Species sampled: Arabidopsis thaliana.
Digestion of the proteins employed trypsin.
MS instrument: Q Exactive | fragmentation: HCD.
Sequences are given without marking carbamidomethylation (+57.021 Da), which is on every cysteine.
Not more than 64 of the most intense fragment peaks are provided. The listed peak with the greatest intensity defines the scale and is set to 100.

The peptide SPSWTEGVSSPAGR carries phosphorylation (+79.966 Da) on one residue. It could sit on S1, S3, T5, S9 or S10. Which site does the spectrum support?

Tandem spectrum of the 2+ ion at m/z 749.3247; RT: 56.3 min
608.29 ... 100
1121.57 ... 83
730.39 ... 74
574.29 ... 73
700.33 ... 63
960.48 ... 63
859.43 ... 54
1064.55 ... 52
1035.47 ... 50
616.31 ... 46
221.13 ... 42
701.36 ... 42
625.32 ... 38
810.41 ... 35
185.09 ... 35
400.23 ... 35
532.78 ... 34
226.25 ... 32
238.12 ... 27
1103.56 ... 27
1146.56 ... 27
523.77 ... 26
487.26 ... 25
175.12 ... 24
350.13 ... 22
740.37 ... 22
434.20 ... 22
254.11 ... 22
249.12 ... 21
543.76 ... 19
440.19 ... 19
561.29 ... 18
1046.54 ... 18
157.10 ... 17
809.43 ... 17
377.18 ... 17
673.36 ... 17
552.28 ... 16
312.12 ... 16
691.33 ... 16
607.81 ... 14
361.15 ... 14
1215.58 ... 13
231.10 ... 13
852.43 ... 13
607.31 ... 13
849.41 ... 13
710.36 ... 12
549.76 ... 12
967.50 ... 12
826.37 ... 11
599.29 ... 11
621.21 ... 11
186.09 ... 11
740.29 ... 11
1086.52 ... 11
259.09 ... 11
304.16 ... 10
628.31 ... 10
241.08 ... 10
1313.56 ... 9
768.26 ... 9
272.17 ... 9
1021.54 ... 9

The site turns out to be S3: SPS[Phospho]WTEGVSSPAGR. The ions b2 at 185.09 and y12 at 1313.56 fit S3 and not S1. Ion evidence (y10 at 960.48 and y11 at 1146.56) fits S3, not T5. Looking at y6 at 574.29, y8 at 730.39 and y10 at 960.48, the match is with S3, not with S9.

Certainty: firm, 99%
Fragment ions: a2 at 157.10, y1 at 175.12, b2 at 185.09, internal TE at 231.10, b3-H3PO4 at 254.11, y4 at 400.23, b4-H3PO4 at 440.19, y5 at 487.26, y6 at 574.29, y12-H3PO4^2 at 608.29, b5-H2O at 621.21, y7 at 673.36, prec-H3PO4^2 at 700.33, y8 at 730.39, b6 at 768.26, b8-H3PO4 at 826.37, y9 at 859.43, y10 at 960.48, y11 at 1146.56, y12-H3PO4 at 1215.58, y12 at 1313.56